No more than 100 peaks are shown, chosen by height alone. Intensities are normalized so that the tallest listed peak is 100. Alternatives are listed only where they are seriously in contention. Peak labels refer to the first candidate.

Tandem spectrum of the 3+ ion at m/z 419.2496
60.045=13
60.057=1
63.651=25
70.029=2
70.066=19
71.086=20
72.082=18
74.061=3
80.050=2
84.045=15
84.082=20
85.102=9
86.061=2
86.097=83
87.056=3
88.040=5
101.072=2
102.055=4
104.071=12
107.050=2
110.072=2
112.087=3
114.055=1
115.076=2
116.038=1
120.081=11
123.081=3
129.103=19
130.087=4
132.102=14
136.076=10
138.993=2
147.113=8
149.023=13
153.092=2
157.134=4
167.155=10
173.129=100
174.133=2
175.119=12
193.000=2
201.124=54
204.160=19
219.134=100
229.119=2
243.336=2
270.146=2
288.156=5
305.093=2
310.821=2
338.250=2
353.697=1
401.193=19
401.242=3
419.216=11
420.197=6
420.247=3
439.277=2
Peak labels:
| m/z | ion |
|---|---|
| 173.129 | a2 |
| 86.097 | immonium L/I |
| 201.124 | b2 |
| 84.082 | immonium K-NH3 |
| 129.103 | y1-H2O |
| 70.066 | immonium P |
| 72.082 | immonium V |
| 60.045 | immonium S |
| 147.113 | y1 |
| 288.156 | b3 |
| 130.087 | y1-NH3 |
| 74.061 | y1^2 |
| 87.056 | immonium N |
| 401.242 | b4 |
| 270.146 | b3-H2O |
| 174.133 | a2 isotope |
Proposed sequence: TVSLPLSSPNIK
Certainty: 60%
Close rivals: none
Observed mass: 1254.727 Da

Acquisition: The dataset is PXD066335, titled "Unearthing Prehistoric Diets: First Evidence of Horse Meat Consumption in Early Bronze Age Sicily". Species: Homo sapiens. Conditions of this sample: material: pottery residue (ceramic sherd powder); setting: archaeological site, Early Bronze Age ritual enclosure; time: Early Bronze Age (third millennium BCE); extract: sequential acidic and alkaline SDS extraction, pooled. Peptides were generated by digestion with trypsin. The peptides were measured on Q Exactive Plus. Fragment m/z values are singly charged equivalents where a charge could be assigned, and as recorded otherwise.